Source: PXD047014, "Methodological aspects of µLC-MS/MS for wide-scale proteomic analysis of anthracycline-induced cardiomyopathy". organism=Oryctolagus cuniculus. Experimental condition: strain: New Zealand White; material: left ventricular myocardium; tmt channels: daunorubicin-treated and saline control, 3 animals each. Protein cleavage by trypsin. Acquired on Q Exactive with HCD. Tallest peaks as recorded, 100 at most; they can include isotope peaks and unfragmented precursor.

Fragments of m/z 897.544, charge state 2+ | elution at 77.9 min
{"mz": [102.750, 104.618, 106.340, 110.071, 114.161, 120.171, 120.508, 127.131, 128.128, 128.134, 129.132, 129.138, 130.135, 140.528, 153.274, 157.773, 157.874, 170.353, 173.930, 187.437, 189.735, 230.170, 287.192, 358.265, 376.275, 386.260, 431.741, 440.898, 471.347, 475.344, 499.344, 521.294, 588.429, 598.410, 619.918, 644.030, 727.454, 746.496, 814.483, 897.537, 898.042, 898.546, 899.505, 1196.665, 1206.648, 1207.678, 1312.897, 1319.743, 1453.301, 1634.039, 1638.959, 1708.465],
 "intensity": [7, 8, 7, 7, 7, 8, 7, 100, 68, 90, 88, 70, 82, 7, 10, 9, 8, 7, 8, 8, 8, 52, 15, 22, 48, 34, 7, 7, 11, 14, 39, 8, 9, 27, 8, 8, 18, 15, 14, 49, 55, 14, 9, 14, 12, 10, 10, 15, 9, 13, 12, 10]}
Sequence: (+229.16)-GVLVESAYSAIVK(+229.16)
Confidence: almost certain, 99%
Modifications: a TMT 6/10/11-plex tag on the N-terminus and a TMT 6/10/11-plex tag on K13; Calculated monoisotopic mass: 1793.0704 Da; Explained intensity: 81%; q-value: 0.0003; Protein: Serine/threonine-protein phosphatase 2A 56 kDa regulatory subunit (PPP2R5A, U3KMB2); Location: 120-132; Taxon: Oryctolagus cuniculus; Precursor neutral mass: 1793.073 Da; Order not fixed by the main ion series: A7-Y8, S9-A10
Ion assignments: 376.28 y(1) +K(+229.16) | 475.34 y(2) +V | 588.43 y(3) +I | 746.50 y(5) +SA | 1196.67 y(9) | 287.19 b(1) +(+229.16)-G | 386.26 b(2) +V | 499.34 b(3) +L | 598.41 b(4) +V | 727.45 b(5) +E | 814.48 b(6) +S | 1206.65 b(10) | 1319.74 b(11) +I | 358.27 a(2) | 471.35 a(3) | 897.54 prec(2+) | 230.17 whole tag | 127.13 tag reporter | 128.13 tag reporter | 128.13 tag reporter | 129.13 tag reporter | 129.14 tag reporter | 130.14 tag reporter | 898.04 prec(2+) M+1 | 898.55 prec(2+) M+2